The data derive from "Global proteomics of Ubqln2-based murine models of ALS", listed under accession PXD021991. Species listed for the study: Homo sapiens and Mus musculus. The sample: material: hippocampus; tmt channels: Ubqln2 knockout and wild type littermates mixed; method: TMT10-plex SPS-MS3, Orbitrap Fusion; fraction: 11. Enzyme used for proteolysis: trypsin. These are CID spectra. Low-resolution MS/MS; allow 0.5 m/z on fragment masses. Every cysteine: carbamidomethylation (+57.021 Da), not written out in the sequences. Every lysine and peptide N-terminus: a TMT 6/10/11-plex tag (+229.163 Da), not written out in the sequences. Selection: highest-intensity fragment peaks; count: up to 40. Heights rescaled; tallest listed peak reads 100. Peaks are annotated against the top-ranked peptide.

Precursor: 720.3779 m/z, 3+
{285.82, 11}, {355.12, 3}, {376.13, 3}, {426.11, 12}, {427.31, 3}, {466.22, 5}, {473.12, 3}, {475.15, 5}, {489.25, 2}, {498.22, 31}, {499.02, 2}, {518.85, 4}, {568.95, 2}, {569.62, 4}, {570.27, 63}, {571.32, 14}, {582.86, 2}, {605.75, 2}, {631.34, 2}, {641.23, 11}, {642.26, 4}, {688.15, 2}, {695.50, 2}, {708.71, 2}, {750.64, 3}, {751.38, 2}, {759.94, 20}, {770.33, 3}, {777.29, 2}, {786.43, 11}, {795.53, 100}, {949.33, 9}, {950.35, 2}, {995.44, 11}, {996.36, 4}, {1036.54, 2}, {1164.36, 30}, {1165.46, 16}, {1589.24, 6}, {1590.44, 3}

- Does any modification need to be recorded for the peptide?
  No, none.

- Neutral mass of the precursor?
  2158.112 Da, the result of (m/z minus 1.00728) times 3.

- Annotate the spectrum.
  376.13 y1 +K; 473.12 y2 +P; 570.27 y3 +P; 285.82 y3 2+; 770.33 y5 +EA; 995.44 y7 +PQ; 498.22 y7 2+; 489.25 b3 +ATS; 777.29 b6 +GAC; 949.33 b8 +TA; 475.15 b8 2+; 518.85 b9 2+ +S; 1164.36 b10 +Q; 582.86 b10 2+; 759.94 b13 2+ +PQE; 795.53 b14 2+ +A; 466.22 b8-H2O 2+; 750.64 b13-H2O 2+; 786.43 b14-H2O 2+; 641.23 y4 or y10 2+; 571.32 y3 isotope; 950.35 b8 isotope; 996.36 y7 isotope; 1165.46 b10 isotope

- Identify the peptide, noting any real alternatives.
  ATSGACTASQPQEAPPK
How sure: 99%
Other contenders: nothing close

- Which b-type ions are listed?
  b3, b6, b8, b9, b10, b13 and b14.

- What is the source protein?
  Putative lipid scramblase CLPTM1 (Clptm1, Q8VBZ3, Mus musculus), residues 640 to 656.

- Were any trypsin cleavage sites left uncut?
  There are none.

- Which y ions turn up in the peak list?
  y1, y2, y3, y5 and y7.